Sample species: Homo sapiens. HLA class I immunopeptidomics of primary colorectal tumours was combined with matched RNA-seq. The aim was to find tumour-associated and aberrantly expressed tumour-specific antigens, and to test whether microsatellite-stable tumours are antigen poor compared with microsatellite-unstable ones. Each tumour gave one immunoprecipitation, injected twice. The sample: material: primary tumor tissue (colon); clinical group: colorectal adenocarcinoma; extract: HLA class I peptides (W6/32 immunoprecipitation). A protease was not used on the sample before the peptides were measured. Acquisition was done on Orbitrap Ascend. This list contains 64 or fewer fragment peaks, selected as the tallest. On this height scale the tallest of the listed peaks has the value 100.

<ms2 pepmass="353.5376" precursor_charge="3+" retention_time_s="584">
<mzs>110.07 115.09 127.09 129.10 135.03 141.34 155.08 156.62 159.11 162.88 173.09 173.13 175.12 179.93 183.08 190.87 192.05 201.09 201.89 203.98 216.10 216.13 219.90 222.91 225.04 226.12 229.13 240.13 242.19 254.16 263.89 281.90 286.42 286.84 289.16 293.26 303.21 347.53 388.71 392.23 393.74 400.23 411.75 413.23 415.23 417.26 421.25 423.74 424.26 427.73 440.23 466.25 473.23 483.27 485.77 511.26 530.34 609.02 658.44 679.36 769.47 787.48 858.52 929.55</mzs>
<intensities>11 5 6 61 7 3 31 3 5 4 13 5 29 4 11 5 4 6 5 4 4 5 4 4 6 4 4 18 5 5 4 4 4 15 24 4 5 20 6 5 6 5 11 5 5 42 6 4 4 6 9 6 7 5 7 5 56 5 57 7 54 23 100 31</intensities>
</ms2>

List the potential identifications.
{"EAAEKLKNR": "99%"}

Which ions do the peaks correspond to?
175.12 = y(1) | 289.16 = y(2) | 417.26 = y(3) | 530.34 = y(4) | 658.44 = y(5) | 787.48 = y(6) | 858.52 = y(7) | 286.84 = y(7)^3 | 929.55 = y(8) | 201.09 = b(2) | 400.23 = y(3)-NH3 | 769.47 = y(6)-H2O | 421.25 = y(7)-NH3^2 | 183.08 = b(2)-H2O | 173.09 = a(2) | 347.53 = precursor-H2O^3 | 242.19 = int(KL)